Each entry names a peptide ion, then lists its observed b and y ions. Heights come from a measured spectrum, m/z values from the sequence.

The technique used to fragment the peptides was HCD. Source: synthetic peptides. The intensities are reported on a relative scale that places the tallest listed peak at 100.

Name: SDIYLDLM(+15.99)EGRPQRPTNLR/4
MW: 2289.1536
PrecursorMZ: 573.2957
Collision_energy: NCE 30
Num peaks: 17
175.119 2 y1
203.066 11 b2
316.150 11 b3
398.899 1 y10^3
479.214 2 b4
490.925 2 y12^3
491.283 3 y8^2
528.619 13 y13^3
566.962 26 y14^3
592.298 1 b5
597.844 1 y10^2
600.346 2 y5
604.656 66 y15^3
659.011 100 y16^3
662.366 1 y11^2
696.705 25 y17^3
735.048 4 y18^3

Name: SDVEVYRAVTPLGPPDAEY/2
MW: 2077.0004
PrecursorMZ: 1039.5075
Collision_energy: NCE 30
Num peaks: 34
182.081 2 y1
203.066 2 b2
302.135 5 b3
311.124 1 y2
382.161 1 y3
431.177 11 b4
530.246 6 b5
560.785 1 b10^2
594.241 10 y5
609.312 1 b11^2
691.293 100 y6
693.309 1 b6
694.364 2 b13^2
742.891 2 b14^2
748.315 42 y7
791.417 1 b15^2
849.410 12 b7
861.399 3 y8
884.449 2 b17^2
920.447 9 b8
948.971 2 b18^2
958.452 74 y9
1019.516 56 b9
1059.499 31 y10
1120.563 96 b10
1217.616 1 b11
1330.700 39 b12
1385.706 5 y13
1387.722 51 b13
1484.774 2 b14
1548.769 7 y14
1647.838 2 y15
1696.854 2 b16
1767.891 2 b17

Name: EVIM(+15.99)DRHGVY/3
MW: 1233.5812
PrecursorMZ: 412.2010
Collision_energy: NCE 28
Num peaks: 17
182.081 36 y1
229.118 2 b2
281.150 5 y2
316.169 2 y5^2
338.171 1 y3
373.683 6 y6^2
447.200 57 y7^2
449.216 1 b7^2
475.230 3 y4
477.727 3 b8^2
503.742 100 y8^2
527.261 1 b9^2
553.277 6 y9^2
631.331 4 y5
746.358 12 y6
893.393 7 y7
954.446 1 b8

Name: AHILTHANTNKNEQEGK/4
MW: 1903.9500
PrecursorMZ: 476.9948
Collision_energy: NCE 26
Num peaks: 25
147.113 14 y1
204.134 30 y2
209.103 85 b2
322.187 14 b3
337.193 21 b6^2
372.711 7 b7^2
429.733 5 b8^2
439.234 6 b12^3
457.220 9 y12^3
461.235 10 y4
490.903 25 y13^3
524.257 7 y9^2
528.597 21 y14^3
536.319 7 b5
537.278 11 b10^2
566.292 100 y15^3
567.948 11 b15^3
581.278 20 y10^2
590.278 14 y5
611.978 8 y16^3
616.797 37 y11^2
685.326 11 y12^2
704.321 20 y6
735.850 23 y13^2
792.392 10 y14^2

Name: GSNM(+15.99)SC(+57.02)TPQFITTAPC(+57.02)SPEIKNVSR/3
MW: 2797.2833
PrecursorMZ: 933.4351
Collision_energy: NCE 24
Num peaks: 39
175.119 2 y1
259.104 9 b3
262.151 2 y2
361.219 1 y3
406.139 18 b4
471.772 8 y8^2
475.262 3 y4
493.171 6 b5
515.288 4 y9^2
595.303 2 y10^2
603.357 4 y5
643.830 80 y11^2
653.202 5 b6
679.348 20 y12^2
716.441 2 y6
729.872 12 y13^2
754.249 12 b7
780.396 32 y14^2
836.938 13 y15^2
910.472 12 y16^2
942.537 11 y8
974.501 3 y17^2
979.361 3 b9
1023.028 100 y18^2
1029.569 3 y9
1073.552 32 y19^2
1126.429 5 b10
1153.567 23 y20^2
1189.599 4 y10
1197.083 32 y21^2
1239.513 5 b11
1270.601 5 y22^2
1286.652 48 y11
1340.561 2 b12
1357.689 6 y12
1458.737 4 y13
1512.646 4 b14
1559.785 6 y14
1672.869 1 y15

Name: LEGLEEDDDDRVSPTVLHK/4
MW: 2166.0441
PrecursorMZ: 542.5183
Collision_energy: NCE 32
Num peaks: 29
147.113 21 y1
199.132 2 y3^2
243.134 100 b2
261.157 5 y7^3
284.172 49 y2
300.155 58 b3
347.716 25 y6^2
384.556 3 y10^3
391.232 6 y7^2
397.256 32 y3
413.239 10 b4
461.241 3 y12^3
496.324 24 y4
518.817 13 y9^2
576.330 31 y10^2
597.372 20 y5
623.306 5 y16^3
633.844 30 y11^2
644.270 8 b11^2
671.325 4 b6
685.327 4 y18^3
691.357 43 y12^2
693.805 3 b12^2
694.425 37 y6
737.321 6 b13^2
748.871 99 y13^2
781.457 12 y7
813.392 88 y14^2
877.913 98 y15^2

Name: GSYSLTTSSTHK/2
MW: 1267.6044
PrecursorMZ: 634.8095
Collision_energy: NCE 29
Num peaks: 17
145.061 9 b2
147.113 19 y1
284.172 7 y2
308.124 7 b3
395.156 17 b4
437.735 4 y8^2
481.251 27 y9^2
508.240 8 b5
559.283 18 y5
562.783 39 y10^2
606.299 7 y11^2
609.288 11 b6
660.331 34 y6
761.379 100 y7
797.368 5 b8
874.463 39 y8
961.495 48 y9

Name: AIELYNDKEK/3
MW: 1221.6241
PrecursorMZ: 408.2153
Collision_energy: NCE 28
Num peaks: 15
147.113 20 y1
185.128 44 b2
276.155 12 y2
314.171 6 b3
317.164 5 y5^2
398.695 41 y6^2
404.250 25 y3
455.237 40 y7^2
519.277 26 y4
519.759 39 y8^2
576.301 8 y9^2
633.320 63 y5
796.384 100 y6
909.468 17 y7
1038.510 4 y8